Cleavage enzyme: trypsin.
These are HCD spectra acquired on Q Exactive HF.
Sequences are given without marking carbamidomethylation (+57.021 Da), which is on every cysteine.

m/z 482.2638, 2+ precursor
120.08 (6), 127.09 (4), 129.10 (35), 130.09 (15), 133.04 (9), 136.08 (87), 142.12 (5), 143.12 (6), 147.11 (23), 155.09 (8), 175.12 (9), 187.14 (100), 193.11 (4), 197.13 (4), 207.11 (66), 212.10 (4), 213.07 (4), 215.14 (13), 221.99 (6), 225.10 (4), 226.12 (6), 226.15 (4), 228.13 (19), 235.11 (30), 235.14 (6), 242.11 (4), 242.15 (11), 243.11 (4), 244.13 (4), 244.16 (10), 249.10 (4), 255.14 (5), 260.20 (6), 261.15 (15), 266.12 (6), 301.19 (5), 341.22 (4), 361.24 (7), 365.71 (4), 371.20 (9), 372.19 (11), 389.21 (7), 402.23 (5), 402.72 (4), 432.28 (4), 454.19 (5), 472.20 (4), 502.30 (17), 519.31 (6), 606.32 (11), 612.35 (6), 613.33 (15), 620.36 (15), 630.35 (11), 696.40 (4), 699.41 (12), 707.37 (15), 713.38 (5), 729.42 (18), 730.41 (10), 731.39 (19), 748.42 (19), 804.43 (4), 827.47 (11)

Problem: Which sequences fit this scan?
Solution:
1. AYVQIQNK [99%]

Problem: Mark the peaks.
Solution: imm(Y) (136.08); a2 (207.11); y1-H2O (129.10); b2 (235.11); y1 (147.11); y6 (729.42); y4 (502.30); y2 (261.15); y1-NH3 (130.09); y5-NH3 (613.33); y5 (630.35); y3-NH3 (372.19); y3-H2O (371.20); y3 (389.21); y2-NH3 (244.13); internal VQI (341.22)
Another precursor seems to contribute: TLQTSATLK (2+), giving b2 (215.14); y2 (260.20); y3 (361.24); y4 (432.28); y5 (519.31); y6 (620.36); y7 (748.42)